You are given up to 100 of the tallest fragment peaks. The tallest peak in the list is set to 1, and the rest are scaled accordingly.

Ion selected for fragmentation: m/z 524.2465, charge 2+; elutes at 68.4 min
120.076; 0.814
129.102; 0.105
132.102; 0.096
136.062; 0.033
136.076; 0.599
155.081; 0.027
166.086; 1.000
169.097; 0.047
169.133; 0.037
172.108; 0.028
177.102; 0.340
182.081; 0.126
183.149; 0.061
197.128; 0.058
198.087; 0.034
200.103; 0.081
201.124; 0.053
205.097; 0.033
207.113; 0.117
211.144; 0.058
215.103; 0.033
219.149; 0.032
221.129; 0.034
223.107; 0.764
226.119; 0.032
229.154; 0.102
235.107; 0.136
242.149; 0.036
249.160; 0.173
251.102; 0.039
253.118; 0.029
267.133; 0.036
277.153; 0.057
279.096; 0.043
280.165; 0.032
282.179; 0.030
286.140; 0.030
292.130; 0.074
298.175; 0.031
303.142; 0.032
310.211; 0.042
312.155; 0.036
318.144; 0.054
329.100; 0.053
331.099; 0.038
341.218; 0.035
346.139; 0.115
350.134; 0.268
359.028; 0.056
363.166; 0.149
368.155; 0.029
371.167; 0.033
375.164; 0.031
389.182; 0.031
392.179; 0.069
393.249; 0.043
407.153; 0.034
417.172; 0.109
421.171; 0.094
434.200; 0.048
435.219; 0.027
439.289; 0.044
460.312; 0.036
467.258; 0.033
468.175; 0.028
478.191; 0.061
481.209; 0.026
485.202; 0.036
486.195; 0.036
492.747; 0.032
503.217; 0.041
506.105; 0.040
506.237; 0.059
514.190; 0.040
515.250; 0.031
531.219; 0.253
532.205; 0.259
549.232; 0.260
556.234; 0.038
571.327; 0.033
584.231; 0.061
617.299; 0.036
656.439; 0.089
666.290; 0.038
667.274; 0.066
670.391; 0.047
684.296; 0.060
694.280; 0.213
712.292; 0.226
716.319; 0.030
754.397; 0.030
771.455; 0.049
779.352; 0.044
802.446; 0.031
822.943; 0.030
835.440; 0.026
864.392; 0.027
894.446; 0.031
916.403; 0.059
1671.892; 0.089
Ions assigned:
y1: 166.09
y2: 223.11
imm Y: 136.08
internal YAD: 350.13
b5: 549.23
b5-NH3: 532.21
b5-H2O: 531.22
b6: 712.29
b6-H2O: 694.28
internal YI-CO: 249.16
b3: 363.17
internal AY: 235.11
internal AY-CO: 207.11
b3-NH3: 346.14
b4-NH3: 417.17
internal AYAD: 421.17
b2: 200.10
internal DYI: 392.18
a6: 684.30
internal YI: 277.15
b4: 434.20
internal DY: 279.10
internal DY-CO: 251.10
y2-H2O: 205.10
a2: 172.11
b8-H2O: 864.39
Proposed peptide: QAYADYIGF
Certainty: 99%
Chemical formula: C50H66N10O15 | Monoisotopic mass: 1046.4709 Da | Error: +7.2 ppm | Intensity explained: 54% | Cleavages seen: 7 of 8 | Observed mass: 1046.478 Da

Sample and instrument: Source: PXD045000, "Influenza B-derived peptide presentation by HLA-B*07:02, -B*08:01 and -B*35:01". The sample derives from Homo sapiens. The sample: strain: C1R.B*35:01; material: B-lymphoblastoid cells; genotype: transfected with HLA-B*35:01; treatment: uninfected; extract: HLA class I peptides immunopurified with W6/32 antibody; fraction: pool 5. Digestion enzyme: none used. The mass spectrometer was Q Exactive.